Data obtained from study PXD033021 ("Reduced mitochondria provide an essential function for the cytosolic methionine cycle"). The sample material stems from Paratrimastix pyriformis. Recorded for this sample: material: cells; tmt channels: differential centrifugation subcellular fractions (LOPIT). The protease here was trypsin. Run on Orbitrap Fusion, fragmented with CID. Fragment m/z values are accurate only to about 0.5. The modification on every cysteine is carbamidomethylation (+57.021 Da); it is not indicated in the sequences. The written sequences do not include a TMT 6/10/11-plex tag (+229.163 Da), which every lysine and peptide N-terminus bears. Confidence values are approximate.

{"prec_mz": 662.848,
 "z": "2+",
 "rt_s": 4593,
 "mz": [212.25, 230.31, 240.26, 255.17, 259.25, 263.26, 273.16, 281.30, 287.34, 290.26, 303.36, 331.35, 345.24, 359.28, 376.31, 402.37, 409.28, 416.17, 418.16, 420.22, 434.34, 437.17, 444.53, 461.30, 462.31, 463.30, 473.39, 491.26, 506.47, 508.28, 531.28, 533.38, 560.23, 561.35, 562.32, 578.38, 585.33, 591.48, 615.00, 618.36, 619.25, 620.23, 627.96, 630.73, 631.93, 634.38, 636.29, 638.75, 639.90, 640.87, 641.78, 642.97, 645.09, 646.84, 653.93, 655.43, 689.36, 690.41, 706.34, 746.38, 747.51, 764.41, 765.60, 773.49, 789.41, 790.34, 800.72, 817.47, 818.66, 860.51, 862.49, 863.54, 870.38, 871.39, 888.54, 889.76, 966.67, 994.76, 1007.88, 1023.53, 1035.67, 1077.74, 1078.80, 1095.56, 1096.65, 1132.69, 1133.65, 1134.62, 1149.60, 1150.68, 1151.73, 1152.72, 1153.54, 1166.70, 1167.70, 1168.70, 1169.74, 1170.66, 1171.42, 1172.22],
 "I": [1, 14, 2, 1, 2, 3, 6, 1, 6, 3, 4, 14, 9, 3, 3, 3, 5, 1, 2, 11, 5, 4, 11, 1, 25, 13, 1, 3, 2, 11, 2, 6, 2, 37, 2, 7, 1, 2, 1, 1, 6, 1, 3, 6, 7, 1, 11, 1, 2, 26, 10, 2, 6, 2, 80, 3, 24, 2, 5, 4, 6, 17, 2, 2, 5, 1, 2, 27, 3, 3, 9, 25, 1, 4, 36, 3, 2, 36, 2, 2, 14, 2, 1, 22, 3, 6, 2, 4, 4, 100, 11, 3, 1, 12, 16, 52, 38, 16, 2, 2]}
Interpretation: TMVQQAFDR (almost certain)
Calculated mass: 1323.6808 Da
Matched intensity: 58%
Bonds covered: 8 of 8
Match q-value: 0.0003
Protein match: Mannose-1-phosphate guanylyltransferase (PAPYR_3504, A0ABQ8URW0)
Interpreted peaks:
* 290.26 = y2
* 437.17 = y3
* 508.28 = y4
* 636.29 = y5
* 764.41 = y6
* 863.54 = y7
* 994.76 = y8
* 331.35 = b1
* 462.31 = b2
* 561.35 = b3
* 689.36 = b4
* 817.47 = b5
* 888.54 = b6
* 1035.67 = b7
* 1150.68 = b8
* 273.16 = y2-NH3
* 420.22 = y3-NH3
* 491.26 = y4-NH3
* 619.25 = y5-NH3
* 746.38 = y6-H2O
* 871.39 = b6-NH3
* 1132.69 = b8-H2O
* 303.36 = a1
* 434.34 = a2
* 533.38 = a3
* 860.51 = a6
* 653.93 = p-H2O^2
* 562.32 = b3 iso1
* 620.23 = y5-NH3 iso1
* 690.41 = b4 iso1
* 765.60 = y6 iso1
* 818.66 = b5 iso1
* 1151.73 = b8 iso1